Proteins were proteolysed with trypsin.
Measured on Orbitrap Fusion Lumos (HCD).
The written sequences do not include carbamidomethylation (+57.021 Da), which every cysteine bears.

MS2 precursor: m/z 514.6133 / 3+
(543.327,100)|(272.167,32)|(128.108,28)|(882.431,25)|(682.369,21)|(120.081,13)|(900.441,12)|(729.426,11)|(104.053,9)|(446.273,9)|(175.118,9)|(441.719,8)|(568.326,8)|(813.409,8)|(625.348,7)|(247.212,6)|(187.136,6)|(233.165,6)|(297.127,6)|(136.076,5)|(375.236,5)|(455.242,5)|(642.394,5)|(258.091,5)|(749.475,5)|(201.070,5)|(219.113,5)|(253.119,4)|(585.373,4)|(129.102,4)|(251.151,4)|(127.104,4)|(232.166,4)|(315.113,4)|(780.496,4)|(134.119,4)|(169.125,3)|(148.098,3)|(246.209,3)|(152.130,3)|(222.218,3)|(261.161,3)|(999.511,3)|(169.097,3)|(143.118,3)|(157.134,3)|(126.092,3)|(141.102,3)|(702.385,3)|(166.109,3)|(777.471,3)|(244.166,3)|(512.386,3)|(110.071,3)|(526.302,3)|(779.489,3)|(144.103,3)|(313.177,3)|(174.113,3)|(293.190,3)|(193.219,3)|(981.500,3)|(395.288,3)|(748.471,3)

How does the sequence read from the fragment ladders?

The precursor sits at m/z 514.6133 with charge 3+, so the neutral mass is 1540.818 Da.

y ladder as read from the C-terminus, with water plus a proton (19.018) as the base:
y1 175.118: +156.100 = R
y3 375.236: +200.118 = perhaps L/I + S, or T + V (order unknown)
y4 446.273: +71.037 = A
y5 543.327: +97.054 = P
y6 642.394: +99.067 = V
y7 729.426: +87.032 = S
Whole peptide (MH+) minus the last y ion: 812.40 = a gap, left open

b series read N-terminus first; origin at a proton (1.007):
b2 251.151: +250.144 = perhaps H + L/I (order unknown)
b4 455.242: +204.091 = perhaps F + G (order unknown)
b5 568.326: +113.084 = L/I
b6 625.348: +57.022 = G
b7 682.369: +57.021 = G
b8 813.409: +131.040 = M
b9 900.441: +87.032 = S
b10 999.511: +99.070 = V

Result: <250.144><204.091>LGGMSVPA<200.118>R, incomplete where a mass is shown. I and L are not distinguished.

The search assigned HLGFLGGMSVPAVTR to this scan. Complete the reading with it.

250.144 = HL (calculated 250.143)
204.091 = GF (calculated 204.090)
200.118 = VT (calculated 200.116)
The peptide's calculated mass is 1540.818 Da.

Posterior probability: 99%
Assignments:
543.327	y5
272.167	y5^2
882.431	b9-H2O
682.369	b7
120.081	imm(F)
900.441	b9
729.426	y7
104.053	imm(M)
446.273	y4
175.118	y1
441.719	b9-H2O^2
568.326	b5
813.409	b8
625.348	b6
233.165	internal FL-CO
375.236	y3
455.242	b4
642.394	y6
251.151	b2
261.161	internal FL
999.511	b10
169.097	internal PA
141.102	internal PA-CO
110.071	imm(H)
526.302	y5-NH3
313.177	b6^2
981.500	b10-H2O